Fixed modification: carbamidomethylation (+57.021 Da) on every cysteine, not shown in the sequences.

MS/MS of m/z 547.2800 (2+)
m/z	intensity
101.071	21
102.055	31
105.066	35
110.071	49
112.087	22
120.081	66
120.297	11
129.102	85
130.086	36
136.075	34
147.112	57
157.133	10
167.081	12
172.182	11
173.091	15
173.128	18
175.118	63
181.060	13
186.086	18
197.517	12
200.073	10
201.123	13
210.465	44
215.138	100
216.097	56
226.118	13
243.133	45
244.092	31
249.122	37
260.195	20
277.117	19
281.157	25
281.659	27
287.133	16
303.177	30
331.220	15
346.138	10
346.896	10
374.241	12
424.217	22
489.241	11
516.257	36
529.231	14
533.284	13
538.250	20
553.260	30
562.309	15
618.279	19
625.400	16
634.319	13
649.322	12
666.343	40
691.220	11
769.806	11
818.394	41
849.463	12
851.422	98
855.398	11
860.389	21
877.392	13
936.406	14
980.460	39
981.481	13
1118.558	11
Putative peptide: LEGQIENYK
Estimated probability: 0.99
Elemental formula: C48H76N12O17
Monoisotopic mass: 1092.5451 Da
Explained intensity: 38%
Bonds covered: 6 of 8
Source protein: Major antigen-like (LOC116302482, A0A6P8ILJ0)
Protein positions: 3346-3354
Residues the ladder does not order: G3-Q4, N7-Y8
Assignments:
  147.112 y1
  424.217 y3
  553.260 y4
  666.343 y5
  851.422 y7
  980.460 y8
  243.133 b2
  129.102 y1-H2O
  130.086 y1-NH3
  649.322 y5-NH3
  215.138 a2
  101.071 imm. Q
  102.055 imm. E
  136.075 imm. Y

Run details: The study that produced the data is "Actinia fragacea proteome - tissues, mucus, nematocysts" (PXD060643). Species: Actinia fragacea. Sample details: extract: SDT buffer protein extract, trypsin digest. Protease: trypsin. These spectra were measured on Q Exactive HF.